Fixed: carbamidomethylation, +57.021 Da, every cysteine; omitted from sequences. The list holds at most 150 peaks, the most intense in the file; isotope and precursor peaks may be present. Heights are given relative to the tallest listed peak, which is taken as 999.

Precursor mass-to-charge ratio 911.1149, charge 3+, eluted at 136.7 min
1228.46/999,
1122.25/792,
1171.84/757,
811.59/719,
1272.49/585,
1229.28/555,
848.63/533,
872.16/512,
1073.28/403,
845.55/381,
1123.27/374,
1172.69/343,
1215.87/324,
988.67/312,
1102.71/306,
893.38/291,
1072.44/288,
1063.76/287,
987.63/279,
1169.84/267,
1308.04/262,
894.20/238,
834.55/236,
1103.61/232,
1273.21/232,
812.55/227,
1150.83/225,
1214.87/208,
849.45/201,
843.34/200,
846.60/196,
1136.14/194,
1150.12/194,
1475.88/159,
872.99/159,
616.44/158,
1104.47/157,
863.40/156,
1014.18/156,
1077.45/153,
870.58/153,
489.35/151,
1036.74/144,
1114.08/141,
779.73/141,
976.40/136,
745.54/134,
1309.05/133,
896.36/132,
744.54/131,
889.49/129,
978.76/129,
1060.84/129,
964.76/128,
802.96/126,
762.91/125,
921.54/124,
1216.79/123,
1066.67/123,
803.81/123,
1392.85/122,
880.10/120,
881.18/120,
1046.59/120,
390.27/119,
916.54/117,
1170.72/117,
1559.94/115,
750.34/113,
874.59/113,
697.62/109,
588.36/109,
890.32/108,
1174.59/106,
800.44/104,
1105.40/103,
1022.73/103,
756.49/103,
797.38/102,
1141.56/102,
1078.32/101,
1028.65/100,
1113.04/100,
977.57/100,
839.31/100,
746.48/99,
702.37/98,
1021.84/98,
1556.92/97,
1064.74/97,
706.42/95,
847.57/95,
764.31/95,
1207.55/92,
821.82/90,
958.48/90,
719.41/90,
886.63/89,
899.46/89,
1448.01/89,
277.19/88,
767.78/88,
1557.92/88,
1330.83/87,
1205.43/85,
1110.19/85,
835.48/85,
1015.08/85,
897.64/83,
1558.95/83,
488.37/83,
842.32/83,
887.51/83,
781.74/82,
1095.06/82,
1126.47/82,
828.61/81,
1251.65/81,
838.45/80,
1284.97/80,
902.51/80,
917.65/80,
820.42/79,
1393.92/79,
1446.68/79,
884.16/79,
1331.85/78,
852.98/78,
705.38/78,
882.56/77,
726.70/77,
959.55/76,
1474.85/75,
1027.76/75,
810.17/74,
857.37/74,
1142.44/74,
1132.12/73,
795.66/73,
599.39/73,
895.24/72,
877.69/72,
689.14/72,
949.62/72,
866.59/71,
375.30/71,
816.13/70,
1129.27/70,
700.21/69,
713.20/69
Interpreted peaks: y8 at 820.42, y10 +EP at 1046.59, y11 +K at 1174.59, y18(2+) at 964.76, y20(2+) +TD at 1072.44, y21(2+) +V at 1122.25, y22(2+) +V at 1171.84, y23(2+) +I at 1228.46, y24(2+) +L at 1284.97, b2 +YL at 277.19, b3 +I at 390.27, b4 +V at 489.35, b5 +V at 588.36, b14(2+) at 779.73, b18(2+) at 1036.74, b21(2+) +GGL at 1150.12, b22(2+) +E at 1214.87, b23(2+) +D at 1272.49, b23(3+) at 848.63, b24(3+) +A at 872.16
Proposed peptide: YLIVVTDGHPLEGYKEPCGGLEDAV [confident]
Mods: only the fixed ones
Monoisotopic mass: 2730.3211 Da
Bond coverage: 14 of 24
Neutral mass: 2730.323 Da
Order taken from the database: T6-D7, G8-Y14, E16-P17, G19-L21

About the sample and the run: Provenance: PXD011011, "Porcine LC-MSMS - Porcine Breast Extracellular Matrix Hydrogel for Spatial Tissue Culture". The sample was prepared from Sus scrofa domesticus. Conditions of this sample: material: decellularized breast fatty tissue extracellular matrix. Enzyme used for proteolysis: trypsin. The spectra were recorded on LTQ Orbitrap Elite. Fragment m/z values are accurate only to about 0.5.